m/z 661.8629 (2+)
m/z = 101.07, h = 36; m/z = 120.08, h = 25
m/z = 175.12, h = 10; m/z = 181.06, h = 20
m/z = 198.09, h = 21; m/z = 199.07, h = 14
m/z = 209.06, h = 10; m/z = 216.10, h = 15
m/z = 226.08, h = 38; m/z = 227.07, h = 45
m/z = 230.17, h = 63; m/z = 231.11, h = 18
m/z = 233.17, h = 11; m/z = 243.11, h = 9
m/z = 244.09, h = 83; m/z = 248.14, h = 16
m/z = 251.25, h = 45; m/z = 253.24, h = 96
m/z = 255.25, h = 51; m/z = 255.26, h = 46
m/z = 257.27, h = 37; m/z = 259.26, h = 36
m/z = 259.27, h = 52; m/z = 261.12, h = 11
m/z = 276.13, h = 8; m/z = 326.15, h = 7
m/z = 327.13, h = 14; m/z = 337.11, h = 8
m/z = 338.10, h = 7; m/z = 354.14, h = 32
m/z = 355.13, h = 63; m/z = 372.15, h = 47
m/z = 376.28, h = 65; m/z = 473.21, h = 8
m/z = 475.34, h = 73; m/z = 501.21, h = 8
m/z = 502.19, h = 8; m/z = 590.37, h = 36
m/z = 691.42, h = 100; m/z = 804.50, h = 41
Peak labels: 376.28 -> y1; 475.34 -> y2; 590.37 -> y3; 691.42 -> y4; 804.50 -> y5; 244.09 -> b2; 372.15 -> b3; 226.08 -> b2-H2O; 227.07 -> b2-NH3; 354.14 -> b3-H2O; 355.13 -> b3-NH3; 501.21 -> b4-H2O; 502.19 -> b4-NH3; 101.07 -> a1; 216.10 -> a2; 248.14 -> int QF-CO; 276.13 -> int QF; 120.08 -> immonium F; 230.17 -> whole tag
Sequence: QDQFITDVK[TMT6plex]
P(correct): 0.99
Mods: a TMT 6/10/11-plex tag on K9
Calculated mass: 1321.7081 Da
Backbone bonds with an ion: 7 of 8
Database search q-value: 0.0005
Taxon: Mytilus galloprovincialis

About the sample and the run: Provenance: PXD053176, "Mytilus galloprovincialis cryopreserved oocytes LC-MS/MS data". The specimen is from Mytilus galloprovincialis. The sample: material: oocytes; multiplexed conditions: seawater control, DMSO 1.5 M, ethylene glycol 1.5 M, each cryoprotectant with flash freezing or monitored slow freezing; fraction: 2. Digestion enzyme: trypsin. Which instrument? LTQ Orbitrap Elite.